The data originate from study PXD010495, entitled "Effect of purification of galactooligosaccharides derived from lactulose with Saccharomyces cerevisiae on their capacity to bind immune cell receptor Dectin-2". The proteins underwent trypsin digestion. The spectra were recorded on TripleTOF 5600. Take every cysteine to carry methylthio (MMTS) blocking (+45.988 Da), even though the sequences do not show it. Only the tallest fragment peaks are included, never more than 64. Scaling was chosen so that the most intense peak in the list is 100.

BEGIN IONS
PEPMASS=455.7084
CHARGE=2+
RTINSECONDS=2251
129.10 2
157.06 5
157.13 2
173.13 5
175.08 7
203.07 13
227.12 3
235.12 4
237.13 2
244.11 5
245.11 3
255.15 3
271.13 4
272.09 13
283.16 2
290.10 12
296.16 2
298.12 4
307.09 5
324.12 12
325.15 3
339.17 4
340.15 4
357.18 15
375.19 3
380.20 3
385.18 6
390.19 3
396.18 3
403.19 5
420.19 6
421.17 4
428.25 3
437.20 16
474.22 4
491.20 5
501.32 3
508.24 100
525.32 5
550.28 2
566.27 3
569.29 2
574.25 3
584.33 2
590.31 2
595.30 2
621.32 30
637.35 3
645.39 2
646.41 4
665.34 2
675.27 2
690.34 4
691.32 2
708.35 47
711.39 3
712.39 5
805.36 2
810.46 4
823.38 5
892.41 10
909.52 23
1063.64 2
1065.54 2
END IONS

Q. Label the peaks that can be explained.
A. y_2+ at 324.12 | y_3+ at 437.20 | y_4+ at 508.24 | y_5+ at 621.32 | y_6+ at 708.35 | y_7+ at 823.38 | b_2+ at 203.07 | b_3+ at 290.10 | b_4+ at 403.19 | b_5+ at 474.22 | y_2-NH3+ at 307.09 | y_6-H2O+ at 690.34 | y_6-NH3+ at 691.32 | b_3-H2O+ at 272.09 | b_4-H2O+ at 385.18 | b_6-H2O+ at 569.29 | a_4+ at 375.19

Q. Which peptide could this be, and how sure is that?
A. SDSIALCR (confidence 0.99)